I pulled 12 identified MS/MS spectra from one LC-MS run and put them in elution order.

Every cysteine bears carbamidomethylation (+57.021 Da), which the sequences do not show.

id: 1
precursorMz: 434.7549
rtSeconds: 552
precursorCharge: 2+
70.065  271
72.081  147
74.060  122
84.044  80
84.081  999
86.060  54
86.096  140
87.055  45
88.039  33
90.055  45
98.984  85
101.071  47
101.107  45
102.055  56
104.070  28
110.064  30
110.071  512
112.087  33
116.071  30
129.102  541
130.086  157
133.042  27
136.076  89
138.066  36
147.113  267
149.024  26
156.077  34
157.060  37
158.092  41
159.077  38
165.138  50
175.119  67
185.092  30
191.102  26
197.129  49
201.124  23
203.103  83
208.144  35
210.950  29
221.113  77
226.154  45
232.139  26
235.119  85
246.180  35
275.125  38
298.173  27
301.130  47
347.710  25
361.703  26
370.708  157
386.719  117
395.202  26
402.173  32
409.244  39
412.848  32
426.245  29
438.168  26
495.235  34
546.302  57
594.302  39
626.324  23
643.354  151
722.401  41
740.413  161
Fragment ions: immonium P = 70.065, immonium V = 72.081, immonium K-NH3 = 84.081, a1 = 101.107, immonium H = 110.071, y1-H2O = 129.102, y1-NH3 = 130.086, immonium Y = 136.076, y1 = 147.113, b2-H2O = 208.144, b2 = 226.154, y2 = 246.180, b6++ = 361.703, y6++ = 370.708, y3 = 409.244, p-NH3++ = 426.245, internal PPHY = 495.235, y4 = 546.302, internal PPHYV = 594.302, y5-NH3 = 626.324, y5 = 643.354, b6 = 722.401, y6 = 740.413
ID: KPPHYVK
Confidence: high

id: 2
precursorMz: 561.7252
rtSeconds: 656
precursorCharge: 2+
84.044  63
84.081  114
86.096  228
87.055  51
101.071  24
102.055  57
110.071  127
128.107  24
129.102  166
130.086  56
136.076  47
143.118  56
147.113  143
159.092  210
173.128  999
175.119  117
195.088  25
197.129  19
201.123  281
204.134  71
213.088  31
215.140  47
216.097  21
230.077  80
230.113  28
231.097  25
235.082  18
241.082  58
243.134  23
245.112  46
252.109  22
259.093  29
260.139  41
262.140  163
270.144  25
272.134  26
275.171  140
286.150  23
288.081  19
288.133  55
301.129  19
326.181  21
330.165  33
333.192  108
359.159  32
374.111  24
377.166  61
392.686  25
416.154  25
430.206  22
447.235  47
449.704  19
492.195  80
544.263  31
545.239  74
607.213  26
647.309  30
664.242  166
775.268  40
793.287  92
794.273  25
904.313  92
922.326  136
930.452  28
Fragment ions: immonium E-H2O = 84.044, immonium K-NH3 = 84.081, immonium L/I = 86.096, immonium E = 102.055, y1-H2O = 129.102, y1-NH3 = 130.086, y1 = 147.113, a2 = 173.128, b2 = 201.123, internal LE-CO = 215.140, internal EE-CO = 231.097, internal EE-H2O = 241.082, internal LE = 243.134, y2-NH3 = 245.112, internal EE = 259.093, y2 = 262.140, internal GDD = 288.081, b3 = 330.165, y3-H2O = 359.159, y3 = 377.166, y4 = 492.195, y6 = 664.242, y7-H2O = 775.268, y7 = 793.287, y8-H2O = 904.313, y8 = 922.326
ID: SLEEGDDDDK
Confidence: high

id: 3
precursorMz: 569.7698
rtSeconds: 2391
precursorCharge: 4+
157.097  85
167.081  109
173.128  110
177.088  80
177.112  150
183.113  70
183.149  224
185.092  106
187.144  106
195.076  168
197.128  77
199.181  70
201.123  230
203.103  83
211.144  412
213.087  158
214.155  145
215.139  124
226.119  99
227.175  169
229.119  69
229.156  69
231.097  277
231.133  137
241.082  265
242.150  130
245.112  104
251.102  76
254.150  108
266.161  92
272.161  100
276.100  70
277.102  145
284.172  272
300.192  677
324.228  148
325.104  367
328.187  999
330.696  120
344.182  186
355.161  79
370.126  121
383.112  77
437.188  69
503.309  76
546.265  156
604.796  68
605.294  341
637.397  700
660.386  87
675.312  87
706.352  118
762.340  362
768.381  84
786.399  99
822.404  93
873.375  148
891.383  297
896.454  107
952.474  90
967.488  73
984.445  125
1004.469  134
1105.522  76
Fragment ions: a2 = 231.097, b2-H2O = 241.082, y2-H2O = 266.161, y2 = 284.172, internal TLE = 344.182, internal PQE = 355.161, b3-H2O = 370.126, y7-H2O++ = 437.188, y4 = 546.265, y5 = 675.312, y6 = 762.340, b7-H2O = 822.404, y7-H2O = 873.375, y7 = 891.383, y8 = 1004.469, y9 = 1105.522
ID: EEEVKPQETTTLESEFDHK
Confidence: fairly high

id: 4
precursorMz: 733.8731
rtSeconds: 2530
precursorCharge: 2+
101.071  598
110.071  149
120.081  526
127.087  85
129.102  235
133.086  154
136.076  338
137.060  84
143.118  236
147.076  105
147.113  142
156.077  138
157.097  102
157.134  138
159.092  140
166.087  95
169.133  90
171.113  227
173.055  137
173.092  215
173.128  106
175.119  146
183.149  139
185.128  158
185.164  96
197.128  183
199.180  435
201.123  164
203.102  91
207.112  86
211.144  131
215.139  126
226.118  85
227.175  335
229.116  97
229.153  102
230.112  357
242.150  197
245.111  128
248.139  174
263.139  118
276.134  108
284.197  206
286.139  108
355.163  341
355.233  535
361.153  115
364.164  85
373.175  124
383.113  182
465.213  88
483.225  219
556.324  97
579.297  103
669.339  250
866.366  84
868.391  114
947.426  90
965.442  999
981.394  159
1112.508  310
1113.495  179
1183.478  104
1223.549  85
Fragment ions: immonium Q = 101.071, immonium F = 120.081, y1-H2O = 129.102, y1 = 147.113, a2 = 199.180, b2 = 227.175, b3 = 355.233, y9++ = 483.225, y5 = 579.297, y8 = 868.391, y9-H2O = 947.426, y9 = 965.442, y10 = 1112.508, y11-NH3 = 1223.549
ID: LLQFPSSDETTTK
Confidence: high

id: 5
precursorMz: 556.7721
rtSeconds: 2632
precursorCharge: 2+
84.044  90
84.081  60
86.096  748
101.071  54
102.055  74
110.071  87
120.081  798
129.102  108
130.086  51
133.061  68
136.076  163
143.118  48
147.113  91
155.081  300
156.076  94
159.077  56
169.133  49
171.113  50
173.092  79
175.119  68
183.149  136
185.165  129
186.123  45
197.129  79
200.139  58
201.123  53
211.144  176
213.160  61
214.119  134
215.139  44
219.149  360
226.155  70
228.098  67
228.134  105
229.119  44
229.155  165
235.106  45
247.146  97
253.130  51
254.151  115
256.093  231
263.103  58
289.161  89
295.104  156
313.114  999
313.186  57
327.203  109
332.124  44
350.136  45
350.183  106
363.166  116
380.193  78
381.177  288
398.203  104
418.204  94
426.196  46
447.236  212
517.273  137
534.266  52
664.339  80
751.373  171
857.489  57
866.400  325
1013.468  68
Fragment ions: immonium E-H2O = 84.044, immonium E = 102.055, immonium F = 120.081, y1 = 175.119, a2 = 219.149, b2 = 247.146, y3 = 289.161, internal FDS-H2O = 332.124, internal FDS = 350.136, y4 = 418.204, y5 = 517.273, y6 = 664.339, y7 = 751.373, y8 = 866.400, y9 = 1013.468
ID: VFDSFVEGGR
Confidence: high

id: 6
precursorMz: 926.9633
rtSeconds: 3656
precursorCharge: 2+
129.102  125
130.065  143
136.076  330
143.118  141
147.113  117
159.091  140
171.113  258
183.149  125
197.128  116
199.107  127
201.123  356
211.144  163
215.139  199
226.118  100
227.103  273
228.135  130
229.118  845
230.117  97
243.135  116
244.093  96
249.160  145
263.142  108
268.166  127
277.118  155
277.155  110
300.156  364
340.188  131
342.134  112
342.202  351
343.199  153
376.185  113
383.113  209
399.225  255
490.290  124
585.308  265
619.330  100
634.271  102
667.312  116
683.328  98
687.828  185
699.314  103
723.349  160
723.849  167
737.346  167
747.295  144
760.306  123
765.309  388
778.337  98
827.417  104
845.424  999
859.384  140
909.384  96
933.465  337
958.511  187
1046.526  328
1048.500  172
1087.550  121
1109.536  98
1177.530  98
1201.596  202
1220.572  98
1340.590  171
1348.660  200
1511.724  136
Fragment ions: y1-H2O = 129.102, immonium Y = 136.076, y1 = 147.113, a2 = 201.123, b2 = 229.118, internal EIP = 340.188, b3 = 342.202, y4 = 490.290, y5 = 619.330, y7-H2O = 827.417, y7 = 845.424, y8 = 958.511, y9 = 1087.550, y10 = 1201.596, y11 = 1348.660, y12 = 1511.724
ID: VEIYFNEIPEETIEK
Confidence: high

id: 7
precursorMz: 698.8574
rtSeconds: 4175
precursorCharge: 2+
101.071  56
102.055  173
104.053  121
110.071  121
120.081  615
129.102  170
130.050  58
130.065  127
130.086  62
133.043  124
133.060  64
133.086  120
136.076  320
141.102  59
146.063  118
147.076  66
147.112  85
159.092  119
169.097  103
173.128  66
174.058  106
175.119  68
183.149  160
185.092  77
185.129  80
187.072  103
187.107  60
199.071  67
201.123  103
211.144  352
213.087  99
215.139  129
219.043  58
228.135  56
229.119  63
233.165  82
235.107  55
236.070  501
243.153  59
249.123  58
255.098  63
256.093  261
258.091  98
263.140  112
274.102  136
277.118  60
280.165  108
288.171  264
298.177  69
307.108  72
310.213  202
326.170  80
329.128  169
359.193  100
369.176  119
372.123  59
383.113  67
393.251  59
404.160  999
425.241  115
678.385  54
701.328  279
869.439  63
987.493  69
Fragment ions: immonium C(cam) = 133.043, b2 = 187.072, y2 = 236.070, b3-H2O = 256.093, b3 = 274.102, internal SLP-H2O = 280.165, internal SLP = 298.177, y3 = 307.108, internal PLV = 310.213, internal PAC = 329.128, b4-H2O = 369.176, y4 = 404.160, b7-H2O = 678.385, y7 = 701.328
ID: DASLPLVPSIPACG
Confidence: fairly high

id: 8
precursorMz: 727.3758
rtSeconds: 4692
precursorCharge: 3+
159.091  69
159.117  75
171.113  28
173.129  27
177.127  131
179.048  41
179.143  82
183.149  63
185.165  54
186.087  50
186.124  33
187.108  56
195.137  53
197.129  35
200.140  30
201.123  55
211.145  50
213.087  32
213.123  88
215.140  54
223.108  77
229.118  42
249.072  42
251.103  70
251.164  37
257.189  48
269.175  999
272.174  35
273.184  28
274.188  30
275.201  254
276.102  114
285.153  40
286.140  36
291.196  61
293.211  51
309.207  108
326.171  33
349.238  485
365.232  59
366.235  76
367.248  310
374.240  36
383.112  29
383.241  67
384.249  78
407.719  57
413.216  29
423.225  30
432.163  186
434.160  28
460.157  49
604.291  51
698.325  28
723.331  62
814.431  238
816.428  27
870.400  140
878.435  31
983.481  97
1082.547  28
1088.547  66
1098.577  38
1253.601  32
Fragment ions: y2-H2O = 186.124, y2-NH3 = 187.108, y4 = 374.240, y8++ = 407.719, y6 = 604.291, b6 = 723.331, y8 = 814.431, b7 = 870.400, b8 = 983.481, b9 = 1082.547, y11 = 1098.577, b11 = 1253.601
ID: EHVEVEFIVGNIPIDDGIGK
Confidence: fairly high

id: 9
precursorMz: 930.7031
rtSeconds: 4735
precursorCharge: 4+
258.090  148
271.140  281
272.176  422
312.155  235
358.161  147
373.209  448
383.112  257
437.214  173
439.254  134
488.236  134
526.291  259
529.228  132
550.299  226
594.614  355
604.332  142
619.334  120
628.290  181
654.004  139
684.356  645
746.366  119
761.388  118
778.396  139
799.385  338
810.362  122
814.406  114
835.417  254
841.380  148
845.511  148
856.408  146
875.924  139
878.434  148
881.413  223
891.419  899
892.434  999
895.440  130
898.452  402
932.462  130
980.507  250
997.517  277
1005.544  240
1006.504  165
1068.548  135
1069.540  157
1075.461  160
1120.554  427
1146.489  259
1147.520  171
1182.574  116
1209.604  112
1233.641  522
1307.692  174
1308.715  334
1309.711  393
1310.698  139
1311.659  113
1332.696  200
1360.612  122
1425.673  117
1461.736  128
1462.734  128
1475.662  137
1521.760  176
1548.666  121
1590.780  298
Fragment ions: internal VDP = 312.155, internal IDE = 358.161, y3 = 373.209, y4 = 488.236, y6 = 684.356, y7 = 799.385, b13-H2O++ = 810.362, b14++ = 875.924, y8 = 898.452, b15++ = 932.462, y9 = 997.517, y10 = 1068.548, y13 = 1311.659
ID: IFHVPCLQDNYSYLIIDESTGDAAVVDPVDPEK
Confidence: fairly high

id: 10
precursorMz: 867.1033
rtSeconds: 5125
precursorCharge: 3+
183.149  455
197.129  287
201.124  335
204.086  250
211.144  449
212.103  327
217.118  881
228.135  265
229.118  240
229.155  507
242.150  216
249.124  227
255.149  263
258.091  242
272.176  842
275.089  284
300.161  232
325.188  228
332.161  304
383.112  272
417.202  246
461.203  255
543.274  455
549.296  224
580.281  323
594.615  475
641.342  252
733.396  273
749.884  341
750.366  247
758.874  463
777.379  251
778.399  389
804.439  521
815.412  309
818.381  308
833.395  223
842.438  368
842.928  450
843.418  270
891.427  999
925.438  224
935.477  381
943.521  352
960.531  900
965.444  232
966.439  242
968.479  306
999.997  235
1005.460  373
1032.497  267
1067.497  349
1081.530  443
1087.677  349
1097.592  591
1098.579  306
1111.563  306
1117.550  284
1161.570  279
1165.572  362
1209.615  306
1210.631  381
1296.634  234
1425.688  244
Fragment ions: y11++ = 549.296, y7 = 733.396, y8 = 804.439, y16++ = 842.438, y17++ = 935.477, y10 = 960.531, y18++ = 999.997, y19++ = 1081.530, y11 = 1097.592, y21++ = 1165.572
ID: LGVPAYEWWSEALHGVAYAGPGIR
Confidence: fairly high

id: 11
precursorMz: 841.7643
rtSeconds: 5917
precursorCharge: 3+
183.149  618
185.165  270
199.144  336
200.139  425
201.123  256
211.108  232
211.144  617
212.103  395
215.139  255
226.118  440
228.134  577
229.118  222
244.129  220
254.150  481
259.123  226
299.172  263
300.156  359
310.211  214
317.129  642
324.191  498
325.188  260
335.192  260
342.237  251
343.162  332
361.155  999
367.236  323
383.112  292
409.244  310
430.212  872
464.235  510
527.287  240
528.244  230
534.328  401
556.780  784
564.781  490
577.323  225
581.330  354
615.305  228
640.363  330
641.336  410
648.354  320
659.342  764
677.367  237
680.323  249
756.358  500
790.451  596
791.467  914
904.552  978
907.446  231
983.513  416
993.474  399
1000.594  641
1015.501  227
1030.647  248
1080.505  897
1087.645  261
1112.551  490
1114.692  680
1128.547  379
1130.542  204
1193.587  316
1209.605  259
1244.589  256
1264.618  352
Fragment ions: a2 = 200.139, b2-NH3 = 211.108, b2 = 228.134, internal DLA = 300.156, y3 = 335.192, b3 = 343.162, y4 = 464.235, b5 = 527.287, y5 = 577.323, b6 = 640.363, y6 = 648.354, b9 = 983.513, y9 = 993.474, y10 = 1080.505, b10-H2O = 1128.547, y11 = 1193.587, y12 = 1264.618
ID: NLDLAIVDEYIAISSEEAIETSK
Confidence: high

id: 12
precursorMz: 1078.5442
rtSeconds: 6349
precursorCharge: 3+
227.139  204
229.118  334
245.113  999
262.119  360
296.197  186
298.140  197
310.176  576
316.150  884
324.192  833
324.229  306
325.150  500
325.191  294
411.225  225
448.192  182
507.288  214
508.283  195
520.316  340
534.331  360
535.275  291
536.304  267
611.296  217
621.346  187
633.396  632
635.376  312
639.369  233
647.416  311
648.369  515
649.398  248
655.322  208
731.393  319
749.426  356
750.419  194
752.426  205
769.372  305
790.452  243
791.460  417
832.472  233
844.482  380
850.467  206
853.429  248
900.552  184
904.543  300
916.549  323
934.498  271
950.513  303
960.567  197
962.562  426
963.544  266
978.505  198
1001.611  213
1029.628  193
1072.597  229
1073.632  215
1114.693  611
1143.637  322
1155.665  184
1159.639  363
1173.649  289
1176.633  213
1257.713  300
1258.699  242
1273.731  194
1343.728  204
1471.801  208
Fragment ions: b2 = 262.119, y6 = 731.393, y7 = 844.482, y17++ = 950.513, y9 = 1072.597, y10 = 1143.637, y12 = 1343.728
ID: FNISVEESDAQNITTIQEAADLIEDLVQK
Confidence: fairly high

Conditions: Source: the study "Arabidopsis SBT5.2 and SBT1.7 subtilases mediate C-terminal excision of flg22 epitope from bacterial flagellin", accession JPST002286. Experimental condition: organism: Arabidopsis thaliana; strain: Columbia; material: leaf apoplastic fluid; genotype: wild type; extract: Lys-C/trypsin digest. Proteins were cut into peptides with trypsin. Instrument used: Q Exactive. Fragmentation used: HCD.